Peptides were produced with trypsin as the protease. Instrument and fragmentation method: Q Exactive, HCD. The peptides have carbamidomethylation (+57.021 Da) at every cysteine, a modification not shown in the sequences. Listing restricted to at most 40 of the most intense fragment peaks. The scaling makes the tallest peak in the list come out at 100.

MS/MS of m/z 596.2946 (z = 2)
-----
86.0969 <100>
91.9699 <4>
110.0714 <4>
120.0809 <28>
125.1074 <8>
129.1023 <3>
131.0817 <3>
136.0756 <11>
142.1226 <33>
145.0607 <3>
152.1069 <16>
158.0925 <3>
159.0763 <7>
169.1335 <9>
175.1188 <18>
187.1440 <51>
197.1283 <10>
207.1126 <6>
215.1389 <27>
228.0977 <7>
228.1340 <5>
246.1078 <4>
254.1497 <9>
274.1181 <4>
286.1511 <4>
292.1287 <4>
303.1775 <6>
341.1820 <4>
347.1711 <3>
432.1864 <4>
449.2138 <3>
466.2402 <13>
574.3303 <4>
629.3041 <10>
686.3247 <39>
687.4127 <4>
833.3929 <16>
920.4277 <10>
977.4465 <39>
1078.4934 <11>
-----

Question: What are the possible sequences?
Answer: LTGSFGYYQR (almost certain)

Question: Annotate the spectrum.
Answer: 86.0969 -> L/I immonium | 120.0809 -> F immonium | 131.0817 -> internal-TG-CO | 136.0756 -> Y immonium | 145.0607 -> internal-GS | 158.0925 -> y1-NH3 | 159.0763 -> internal-TG | 175.1188 -> y1 | 187.1440 -> a2 | 197.1283 -> b2-H2O | 215.1389 -> b2 | 228.0977 -> internal-TGS-H2O | 246.1078 -> internal-TGS | 254.1497 -> b3-H2O | 286.1511 -> y2-NH3 | 292.1287 -> internal-YQ | 303.1775 -> y2 | 341.1820 -> b4-H2O | 449.2138 -> y3-NH3 | 466.2402 -> y3 | 629.3041 -> y4 | 686.3247 -> y5 | 833.3929 -> y6 | 920.4277 -> y7 | 977.4465 -> y8 | 1078.4934 -> y9